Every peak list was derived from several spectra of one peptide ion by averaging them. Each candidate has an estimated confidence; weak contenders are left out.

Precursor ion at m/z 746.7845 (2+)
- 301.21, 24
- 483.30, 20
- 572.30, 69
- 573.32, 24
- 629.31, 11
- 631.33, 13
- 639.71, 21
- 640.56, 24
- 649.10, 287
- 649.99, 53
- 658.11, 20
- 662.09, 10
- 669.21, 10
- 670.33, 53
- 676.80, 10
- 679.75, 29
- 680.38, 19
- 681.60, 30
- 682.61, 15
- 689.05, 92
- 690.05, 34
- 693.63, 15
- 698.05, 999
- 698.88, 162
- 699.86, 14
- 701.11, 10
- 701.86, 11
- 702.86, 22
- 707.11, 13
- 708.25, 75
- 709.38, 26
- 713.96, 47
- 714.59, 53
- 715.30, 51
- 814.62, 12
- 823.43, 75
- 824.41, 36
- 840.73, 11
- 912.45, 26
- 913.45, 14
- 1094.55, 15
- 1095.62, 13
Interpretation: HYS(ph)LGGQPSS(ph)SGR 0.40; else HYS(ph)LGGQPS(ph)SSGR 0.30; else HYS(ph)LGGQPSSS(ph)GR 0.25
Same sequence; the site is what is uncertain.
Fragment ions (first sequence): 483.30 = b4-98 | 572.30 = y6-98 | 573.32 = y5 | 670.33 = y6 | 698.05 = p-98(2+) | 823.43 = b7 | 824.41 = b7 13C | 912.45 = y9 | 913.45 = y9 13C | 1094.55 = y11-98 | 1095.62 = y11-98 13C

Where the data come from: Sampled organism(s): Plasmodium falciparum. Precursors were fragmented using CID. The fragment scans are low resolution (about ±0.5 m/z).